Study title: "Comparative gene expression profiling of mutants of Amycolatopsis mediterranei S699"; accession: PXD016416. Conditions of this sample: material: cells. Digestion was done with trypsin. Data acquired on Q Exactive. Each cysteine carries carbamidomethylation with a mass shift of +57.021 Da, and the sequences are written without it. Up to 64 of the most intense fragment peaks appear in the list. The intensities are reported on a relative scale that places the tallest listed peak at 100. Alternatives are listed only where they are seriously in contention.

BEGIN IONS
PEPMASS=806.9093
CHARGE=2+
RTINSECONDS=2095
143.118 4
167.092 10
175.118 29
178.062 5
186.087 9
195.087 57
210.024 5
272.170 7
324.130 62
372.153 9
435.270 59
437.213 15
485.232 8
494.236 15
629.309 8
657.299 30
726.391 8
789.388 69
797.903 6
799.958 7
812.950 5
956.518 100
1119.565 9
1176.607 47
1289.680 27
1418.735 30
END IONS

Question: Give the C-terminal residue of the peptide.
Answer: Arginine (R).

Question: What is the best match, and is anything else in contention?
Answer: GHELGYPTANLSTPR
Conf.: firm

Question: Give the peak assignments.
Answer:
956.52: y9
324.13: b3
195.09: b2
1176.61: y11
657.30: b6
1418.74: y13
175.12: y1
1289.68: y12
494.24: b5
437.21: b4
167.09: a2
186.09: internal AN
1119.57: y10
272.17: y2
797.90: parent-H2O++

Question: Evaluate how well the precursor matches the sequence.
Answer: The expected m/z is 806.9075, making the error +2.2 ppm.

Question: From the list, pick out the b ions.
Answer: b2, b3, b4, b5 and b6.

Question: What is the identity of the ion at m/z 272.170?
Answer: The peak at m/z 272.170 is the ion y2, which here means the last 2 residues (PR), charge 1+.

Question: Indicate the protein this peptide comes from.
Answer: Riboflavin biosynthesis protein (RAM_32420, A0A9R0P275), residues 191 to 205.